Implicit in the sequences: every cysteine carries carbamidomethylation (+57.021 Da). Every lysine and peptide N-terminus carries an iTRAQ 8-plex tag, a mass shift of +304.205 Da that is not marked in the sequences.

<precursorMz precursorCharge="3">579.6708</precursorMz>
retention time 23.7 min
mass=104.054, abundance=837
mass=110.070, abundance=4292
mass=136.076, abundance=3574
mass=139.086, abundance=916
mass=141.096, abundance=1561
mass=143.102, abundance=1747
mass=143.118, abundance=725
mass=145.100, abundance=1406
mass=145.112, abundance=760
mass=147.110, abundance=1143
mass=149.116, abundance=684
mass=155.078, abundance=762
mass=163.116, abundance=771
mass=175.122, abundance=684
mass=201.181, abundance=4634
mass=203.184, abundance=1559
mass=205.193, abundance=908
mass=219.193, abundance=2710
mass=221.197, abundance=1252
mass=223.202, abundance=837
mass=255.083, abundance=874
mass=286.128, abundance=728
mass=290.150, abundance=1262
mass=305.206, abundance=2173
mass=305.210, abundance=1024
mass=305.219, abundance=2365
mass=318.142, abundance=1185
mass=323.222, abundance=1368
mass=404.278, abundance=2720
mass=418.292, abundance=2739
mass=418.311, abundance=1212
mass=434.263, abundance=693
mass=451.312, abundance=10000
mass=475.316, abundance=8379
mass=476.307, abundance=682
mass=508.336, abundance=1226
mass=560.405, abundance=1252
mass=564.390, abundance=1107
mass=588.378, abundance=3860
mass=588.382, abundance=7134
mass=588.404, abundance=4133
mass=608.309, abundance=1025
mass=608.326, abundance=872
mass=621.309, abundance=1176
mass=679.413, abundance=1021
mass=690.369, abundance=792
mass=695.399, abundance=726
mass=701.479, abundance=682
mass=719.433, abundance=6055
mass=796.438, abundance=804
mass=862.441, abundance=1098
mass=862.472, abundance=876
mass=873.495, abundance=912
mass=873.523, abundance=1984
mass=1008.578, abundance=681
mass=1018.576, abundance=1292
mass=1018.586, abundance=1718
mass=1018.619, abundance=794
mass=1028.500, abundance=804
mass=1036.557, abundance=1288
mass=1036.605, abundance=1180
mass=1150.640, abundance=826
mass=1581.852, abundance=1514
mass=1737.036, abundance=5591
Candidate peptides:
- IGIMPGYIHK, 0.99
Elemental formula: C67[13C]14H133N19[15N]2O18S; Theoretical neutral mass: 1736.0269 Da; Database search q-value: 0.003; Precursor neutral mass: 1735.991 Da; Order taken from the database: P5-G6
Matched peaks:
* 104.054 = imm M
* 110.070 = imm H
* 136.076 = imm Y
* 155.078 = int. PG
* 305.210 = intact tag
* 318.142 = int. PGY
* 418.292 = b1
* 451.312 = y1
* 475.316 = b2
* 560.405 = a3
* 588.378 = y2
* 588.404 = b3
* 701.479 = y3
* 719.433 = b4
* 873.523 = b6
* 1008.578 = a7
* 1018.576 = b7-H2O
* 1018.586 = y6
* 1036.557 = b7
* 1737.036 = parent

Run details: The sample analysed here came from Arachis hypogaea. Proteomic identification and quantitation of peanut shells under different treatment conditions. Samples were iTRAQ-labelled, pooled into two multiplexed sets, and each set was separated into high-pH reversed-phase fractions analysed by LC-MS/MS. Sample conditions: run type: fraction series; material: shell; extract: high-pH reversed-phase peptide fraction; itraq channels: mixed treatment conditions. Proteins were cut into peptides with trypsin. MS instrument: TripleTOF 5600.